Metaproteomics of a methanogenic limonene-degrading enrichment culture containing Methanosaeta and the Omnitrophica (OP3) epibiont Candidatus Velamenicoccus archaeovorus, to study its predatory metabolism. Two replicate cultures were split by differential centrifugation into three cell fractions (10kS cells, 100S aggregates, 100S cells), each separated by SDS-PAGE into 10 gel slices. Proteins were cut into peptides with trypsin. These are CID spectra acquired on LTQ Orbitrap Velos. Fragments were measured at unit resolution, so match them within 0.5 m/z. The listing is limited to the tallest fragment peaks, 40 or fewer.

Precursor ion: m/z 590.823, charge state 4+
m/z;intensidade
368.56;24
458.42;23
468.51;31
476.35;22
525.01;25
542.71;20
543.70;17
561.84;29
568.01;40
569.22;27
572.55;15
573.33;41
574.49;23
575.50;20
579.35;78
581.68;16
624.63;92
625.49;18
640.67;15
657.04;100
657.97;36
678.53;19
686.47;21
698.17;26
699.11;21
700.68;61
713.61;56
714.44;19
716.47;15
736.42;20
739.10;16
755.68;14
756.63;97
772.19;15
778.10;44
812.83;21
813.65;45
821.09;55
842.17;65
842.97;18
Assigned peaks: y6+ (736.42), y11++ (678.53), y12++ +A (713.61), b11++ (568.01), b12++ +L (624.63), b13++ +F (698.17), b14++ +D (755.68), b15++ +D (812.83), b19+++ (700.68)
Leading candidate: AKRPLLVVGAELFDDPVMFDK [0.98]
PTMs: none
Bonds covered: 8 of 20
Measured neutral mass: 2359.263 Da